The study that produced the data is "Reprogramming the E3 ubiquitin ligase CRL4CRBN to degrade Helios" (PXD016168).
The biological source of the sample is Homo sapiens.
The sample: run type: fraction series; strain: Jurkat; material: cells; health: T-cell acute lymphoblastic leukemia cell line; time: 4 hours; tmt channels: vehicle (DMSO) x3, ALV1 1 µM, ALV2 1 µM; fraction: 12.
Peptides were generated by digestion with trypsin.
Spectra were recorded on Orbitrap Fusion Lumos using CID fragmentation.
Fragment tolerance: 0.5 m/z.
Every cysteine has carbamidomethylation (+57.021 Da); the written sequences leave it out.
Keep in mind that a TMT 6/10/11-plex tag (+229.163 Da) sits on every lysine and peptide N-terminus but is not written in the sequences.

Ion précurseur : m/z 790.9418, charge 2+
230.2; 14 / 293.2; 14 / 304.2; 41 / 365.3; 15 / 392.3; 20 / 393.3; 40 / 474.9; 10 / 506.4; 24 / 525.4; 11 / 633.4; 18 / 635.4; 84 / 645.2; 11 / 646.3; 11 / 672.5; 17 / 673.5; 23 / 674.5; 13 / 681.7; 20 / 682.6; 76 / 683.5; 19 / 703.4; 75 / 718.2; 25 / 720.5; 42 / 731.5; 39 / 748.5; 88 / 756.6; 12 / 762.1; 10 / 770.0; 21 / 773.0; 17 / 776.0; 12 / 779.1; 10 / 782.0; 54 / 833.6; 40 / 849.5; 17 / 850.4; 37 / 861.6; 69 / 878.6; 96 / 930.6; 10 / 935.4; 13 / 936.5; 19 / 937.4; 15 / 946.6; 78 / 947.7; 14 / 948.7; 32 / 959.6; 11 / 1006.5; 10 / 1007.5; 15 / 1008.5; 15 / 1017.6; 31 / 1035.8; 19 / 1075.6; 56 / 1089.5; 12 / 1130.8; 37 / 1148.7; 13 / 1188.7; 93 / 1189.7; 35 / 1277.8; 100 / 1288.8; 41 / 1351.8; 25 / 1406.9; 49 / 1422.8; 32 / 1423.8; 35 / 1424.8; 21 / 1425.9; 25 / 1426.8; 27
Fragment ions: 304.2 = y2, 365.3 = a1, 393.3 = b1, 506.4 = b2, 633.4 = y5, 635.4 = b3, 720.5 = y6, 748.5 = b4, 782.0 = parent-H2O++, 833.6 = y7, 861.6 = b5, 930.6 = b6-H2O, 946.6 = y8, 947.7 = y8 isotope, 948.7 = b6, 1017.6 = b7-H2O, 1035.8 = b7, 1075.6 = y9, 1130.8 = b8-H2O, 1148.7 = b8, 1188.7 = y10, 1189.7 = y10 isotope, 1277.8 = b9, 1406.9 = b10
Peptide matches:
- YLELISSIEER, probability 99%
Matched intensity: 53%
Bonds covered: 10 of 10
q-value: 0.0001
Observed mass: 1579.869 Da
Order not fixed by the main ion series: none